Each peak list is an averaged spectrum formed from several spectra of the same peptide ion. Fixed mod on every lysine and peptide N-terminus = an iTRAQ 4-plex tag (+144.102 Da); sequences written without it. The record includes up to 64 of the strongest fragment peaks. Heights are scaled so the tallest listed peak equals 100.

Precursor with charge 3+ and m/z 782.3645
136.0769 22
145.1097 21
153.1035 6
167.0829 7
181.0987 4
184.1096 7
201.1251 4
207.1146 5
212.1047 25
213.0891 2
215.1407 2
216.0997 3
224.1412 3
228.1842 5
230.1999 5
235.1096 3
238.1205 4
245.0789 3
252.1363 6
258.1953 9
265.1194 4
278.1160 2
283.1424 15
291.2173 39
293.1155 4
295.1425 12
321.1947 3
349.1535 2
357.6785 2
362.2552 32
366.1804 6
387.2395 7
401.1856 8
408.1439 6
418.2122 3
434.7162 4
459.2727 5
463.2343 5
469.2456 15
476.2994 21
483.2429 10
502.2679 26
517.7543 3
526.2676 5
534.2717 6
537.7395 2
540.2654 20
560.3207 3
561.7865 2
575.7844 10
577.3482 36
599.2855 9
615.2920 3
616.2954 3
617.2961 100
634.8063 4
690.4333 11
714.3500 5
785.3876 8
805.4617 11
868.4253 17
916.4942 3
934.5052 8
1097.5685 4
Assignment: LEDDPAT(ph)PNAYEDITNAK, 0.99
PTMs: phosphorylation on T7
Formula: C92[13C]6H154N23[15N]2O39P
Theoretical neutral mass: 2344.0715 Da
Share of listed intensity explained: 75%
Stretches of unproven order: T7-A10
Peak identities:
* 136.08 = immonium Y
* 145.11 = intact tag
* 184.11 = int. PN-CO
* 207.11 = int. AY-CO
* 212.10 = int. PN
* 213.09 = int. DP
* 215.14 = int. IT
* 216.10 = int. TN
* 230.20 = a1+
* 235.11 = int. AY
* 245.08 = int. ED
* 258.20 = b1+
* 265.12 = int. YE-CO
* 283.14 = int. PNA
* 291.22 = y1+
* 293.12 = int. YE
* 349.15 = int. NAY
* 362.26 = y2+
* 387.24 = b2+
* 408.14 = int. YED
* 459.27 = y3-NH3+
* 476.30 = y3+
* 502.27 = b3+
* 560.32 = y4-NH3+
* 577.35 = y4+
* 599.29 = b4-H2O+
* 615.29 = y15+++
* 617.30 = b4+
* 690.43 = y5+
* 714.35 = b5+
* 785.39 = b6+
* 805.46 = y6+
* 868.43 = b7-H3PO4+
* 916.49 = y7-H2O+
* 934.51 = y7+
* 1097.57 = y8+

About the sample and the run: Species of origin: Plasmodium falciparum. Fragmentation type: HCD.